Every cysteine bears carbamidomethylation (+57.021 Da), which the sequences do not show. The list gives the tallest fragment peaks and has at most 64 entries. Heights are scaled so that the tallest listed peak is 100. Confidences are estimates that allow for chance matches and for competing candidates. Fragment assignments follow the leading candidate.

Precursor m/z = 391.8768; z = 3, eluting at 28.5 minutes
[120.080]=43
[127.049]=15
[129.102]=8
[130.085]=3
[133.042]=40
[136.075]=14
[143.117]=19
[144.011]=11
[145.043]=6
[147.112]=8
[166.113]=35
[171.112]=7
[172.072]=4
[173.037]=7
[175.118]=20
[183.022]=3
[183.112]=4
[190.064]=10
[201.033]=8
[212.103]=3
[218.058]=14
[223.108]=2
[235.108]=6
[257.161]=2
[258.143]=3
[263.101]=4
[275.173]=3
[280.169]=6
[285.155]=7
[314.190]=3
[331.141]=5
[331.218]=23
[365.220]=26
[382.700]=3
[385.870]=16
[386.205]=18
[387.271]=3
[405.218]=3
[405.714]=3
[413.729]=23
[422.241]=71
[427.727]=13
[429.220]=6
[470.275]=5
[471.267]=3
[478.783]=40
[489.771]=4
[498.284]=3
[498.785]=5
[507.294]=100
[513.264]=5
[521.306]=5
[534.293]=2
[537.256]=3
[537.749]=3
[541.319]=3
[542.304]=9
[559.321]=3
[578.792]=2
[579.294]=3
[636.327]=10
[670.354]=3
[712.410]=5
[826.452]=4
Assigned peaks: 507.294 is y9++, 422.241 is y7++, 133.042 is a1, 478.783 is y8++, 166.113 is y2++, 365.220 is y6++, 331.218 is y2, 413.729 is y7-NH3++, 175.118 is y1, 143.117 is internal-GL-CO, 386.205 is prec-H2O+++ isotope, 385.870 is prec-H2O+++, 218.058 is b2, 190.064 is a2, 542.304 is y4-NH3, 171.112 is internal-GL, 285.155 is internal-GLN, 429.220 is y3-NH3, 280.169 is y4++, 331.141 is b3, 712.410 is y6-NH3, 470.275 is y8-NH3++, 498.785 is y9-NH3++, 172.072 is internal-NG, 826.452 is y7-NH3, 498.284 is y9-H2O++, 314.190 is y2-NH3, 541.319 is y4-H2O
Assignment: CGLNGLIDRR
Chance of being right: 0.99
Modifications: only the fixed ones | Mass error: +0.1 ppm | Matched intensity: 70% | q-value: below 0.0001 | Protein's organism: Caenorhabditis elegans | Order not fixed by the main ion series: G5-L6, I7-D8

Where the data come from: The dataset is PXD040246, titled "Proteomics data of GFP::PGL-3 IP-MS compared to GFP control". The sample originates from Caenorhabditis elegans. Digest: trypsin. Data were collected with HCD fragmentation on Orbitrap Exploris 480.